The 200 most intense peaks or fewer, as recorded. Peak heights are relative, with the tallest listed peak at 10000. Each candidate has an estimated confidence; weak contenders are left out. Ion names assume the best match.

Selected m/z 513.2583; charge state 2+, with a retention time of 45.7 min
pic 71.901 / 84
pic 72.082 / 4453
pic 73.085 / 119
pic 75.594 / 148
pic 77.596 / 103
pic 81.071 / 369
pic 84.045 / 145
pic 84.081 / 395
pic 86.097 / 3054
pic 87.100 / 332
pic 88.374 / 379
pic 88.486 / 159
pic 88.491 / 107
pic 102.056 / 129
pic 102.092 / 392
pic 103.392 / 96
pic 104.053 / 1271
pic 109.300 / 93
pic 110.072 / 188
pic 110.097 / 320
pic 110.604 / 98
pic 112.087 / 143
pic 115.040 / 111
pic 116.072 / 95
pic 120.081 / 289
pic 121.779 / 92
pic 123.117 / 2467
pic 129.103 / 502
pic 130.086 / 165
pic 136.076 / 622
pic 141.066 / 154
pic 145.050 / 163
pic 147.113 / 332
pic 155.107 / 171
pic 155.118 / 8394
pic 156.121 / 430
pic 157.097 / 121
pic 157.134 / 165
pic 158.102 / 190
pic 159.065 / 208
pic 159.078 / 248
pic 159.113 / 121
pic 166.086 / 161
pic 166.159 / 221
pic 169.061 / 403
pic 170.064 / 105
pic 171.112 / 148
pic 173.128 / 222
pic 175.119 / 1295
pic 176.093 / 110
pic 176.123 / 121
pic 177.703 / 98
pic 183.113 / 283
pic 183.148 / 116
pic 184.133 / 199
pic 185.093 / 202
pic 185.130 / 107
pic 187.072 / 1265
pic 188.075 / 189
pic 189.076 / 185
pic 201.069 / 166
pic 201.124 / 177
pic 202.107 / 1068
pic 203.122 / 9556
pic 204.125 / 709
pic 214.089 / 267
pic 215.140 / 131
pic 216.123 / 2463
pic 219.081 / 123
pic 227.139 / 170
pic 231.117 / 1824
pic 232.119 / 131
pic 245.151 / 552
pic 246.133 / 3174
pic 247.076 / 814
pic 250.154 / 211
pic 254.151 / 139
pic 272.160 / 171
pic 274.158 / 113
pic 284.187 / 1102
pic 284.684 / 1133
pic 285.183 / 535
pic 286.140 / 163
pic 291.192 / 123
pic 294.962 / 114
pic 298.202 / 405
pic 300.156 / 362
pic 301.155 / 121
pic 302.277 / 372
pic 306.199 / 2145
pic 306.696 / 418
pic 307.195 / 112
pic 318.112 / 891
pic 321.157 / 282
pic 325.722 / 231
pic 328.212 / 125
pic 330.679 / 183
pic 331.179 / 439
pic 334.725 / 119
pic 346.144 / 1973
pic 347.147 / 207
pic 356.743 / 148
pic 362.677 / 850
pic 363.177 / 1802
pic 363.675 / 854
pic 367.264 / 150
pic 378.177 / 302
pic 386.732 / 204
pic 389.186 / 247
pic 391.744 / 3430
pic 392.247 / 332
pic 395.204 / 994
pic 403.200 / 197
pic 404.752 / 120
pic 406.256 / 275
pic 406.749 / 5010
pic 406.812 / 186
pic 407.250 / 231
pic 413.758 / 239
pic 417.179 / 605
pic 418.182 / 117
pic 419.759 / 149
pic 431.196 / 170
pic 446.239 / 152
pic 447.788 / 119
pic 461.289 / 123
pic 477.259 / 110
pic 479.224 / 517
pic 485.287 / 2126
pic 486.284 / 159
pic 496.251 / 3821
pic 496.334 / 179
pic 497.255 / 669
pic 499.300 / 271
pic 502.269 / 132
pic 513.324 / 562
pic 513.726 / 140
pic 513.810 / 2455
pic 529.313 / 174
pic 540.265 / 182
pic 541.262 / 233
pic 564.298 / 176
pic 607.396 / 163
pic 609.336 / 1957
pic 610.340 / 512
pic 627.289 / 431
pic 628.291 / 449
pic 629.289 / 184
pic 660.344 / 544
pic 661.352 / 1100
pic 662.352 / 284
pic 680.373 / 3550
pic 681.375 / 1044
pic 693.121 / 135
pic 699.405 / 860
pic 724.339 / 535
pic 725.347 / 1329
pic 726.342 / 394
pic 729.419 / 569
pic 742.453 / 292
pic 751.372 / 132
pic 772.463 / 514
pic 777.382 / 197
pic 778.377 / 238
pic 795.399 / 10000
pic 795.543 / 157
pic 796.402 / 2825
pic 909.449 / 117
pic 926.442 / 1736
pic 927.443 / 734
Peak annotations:
| m/z | ion |
|---|---|
| 175.119 | y1+ |
| 395.204 | y3+ |
| 496.251 | y4+ |
| 609.336 | y5+ |
| 680.373 | y6+ |
| 795.399 | y7+ |
| 926.442 | y8+ |
| 231.117 | b2+ |
| 346.144 | b3+ |
| 417.179 | b4+ |
| 321.157 | y2-NH3+ |
| 378.177 | y3-NH3+ |
| 479.224 | y4-NH3+ |
| 777.382 | y7-H2O+ |
| 778.377 | y7-NH3+ |
| 203.122 | a2+ |
| 389.186 | a4+ |
| 141.066 | internal TG-H2O |
| 157.134 | internal AI-CO |
| 159.078 | internal TG |
| 185.130 | internal AI |
| 187.072 | internal DA |
| 215.140 | internal IT |
| 219.081 | internal MD-CO |
| 247.076 | internal MD |
| 254.151 | internal ITG-H2O |
| 272.160 | internal ITG |
| 300.156 | internal DAI |
| 318.112 | internal MDA |
| 431.196 | internal MDAI |
| 72.082 | immonium V |
| 86.097 | immonium L/I |
| 104.053 | immonium M |
| 112.087 | immonium R-NH3 |
| 136.076 | immonium Y |
| 73.085 | immonium V isotope |
| 87.100 | immonium L/I isotope |
| 176.123 | y1+ isotope |
| 188.075 | internal DA isotope |
| 204.125 | a2+ isotope |
| 232.119 | b2+ isotope |
| 347.147 | b3+ isotope |
| 418.182 | b4+ isotope |
| 497.255 | y4+ isotope |
| 610.340 | y5+ isotope |
| 681.375 | y6+ isotope |
| 796.402 | y7+ isotope |
| 927.443 | y8+ isotope |
Rank 1: VMDAITGYR
Reliability: 0.99
Also possible: none
Monoisotopic mass: 1024.5012 Da
Matched intensity: 48%
Source protein: Mannitol 1-phosphate dehydrogenase (MPDH1, D7FMJ8)
Position in protein: 73-81
Protein's organism: Ectocarpus siliculosus

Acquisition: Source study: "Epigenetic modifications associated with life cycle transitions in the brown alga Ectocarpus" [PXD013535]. organism=Ectocarpus siliculosus. Enzymatic digestion was performed using trypsin. Spectra were acquired by HCD fragmentation; the instrument was Q Exactive HF-X.